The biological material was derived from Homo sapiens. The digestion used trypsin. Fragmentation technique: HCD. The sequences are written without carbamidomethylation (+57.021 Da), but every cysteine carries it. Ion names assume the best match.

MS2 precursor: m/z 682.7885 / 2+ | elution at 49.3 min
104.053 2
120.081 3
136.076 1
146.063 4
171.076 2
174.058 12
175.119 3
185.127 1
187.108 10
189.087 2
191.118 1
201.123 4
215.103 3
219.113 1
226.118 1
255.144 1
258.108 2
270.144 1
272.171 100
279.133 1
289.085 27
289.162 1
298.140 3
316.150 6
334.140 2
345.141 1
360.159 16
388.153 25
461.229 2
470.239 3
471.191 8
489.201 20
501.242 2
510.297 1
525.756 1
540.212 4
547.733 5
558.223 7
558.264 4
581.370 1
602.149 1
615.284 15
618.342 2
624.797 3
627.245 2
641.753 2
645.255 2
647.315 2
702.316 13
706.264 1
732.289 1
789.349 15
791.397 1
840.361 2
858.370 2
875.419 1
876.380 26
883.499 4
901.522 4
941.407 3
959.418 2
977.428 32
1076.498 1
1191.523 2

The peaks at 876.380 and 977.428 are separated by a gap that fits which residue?
Gap 101.048: threonine (T), residue mass 101.048.

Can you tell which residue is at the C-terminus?
Arginine [R].

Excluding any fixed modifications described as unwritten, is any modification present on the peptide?
Yes, this peptide has acetylation on the N-terminus.

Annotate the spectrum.
175.119: y1
272.171: y2
501.242: y5
558.264: y6
615.284: y7
702.316: y8
789.349: y9
876.380: y10
977.428: y11
1076.498: y12
1191.523: y13
174.058: b1
289.085: b2
388.153: b3
489.201: b4
255.144: y2-NH3
858.370: y10-H2O
959.418: y11-H2O
471.191: b4-H2O
558.223: b5-H2O
645.255: b6-H2O
732.289: b7-H2O
146.063: a1
360.159: a3
171.076: int. TS-H2O
187.108: int. DV-CO
189.087: int. TS
201.123: int. VT
215.103: int. DV
298.140: int. DVT-H2O
316.150: int. DVT
104.053: M immonium

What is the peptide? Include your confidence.
  [Acetyl]-MDVTSSSGGGGDPR (almost certain, 99%)

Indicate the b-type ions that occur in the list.
b1, b2, b3 and b4.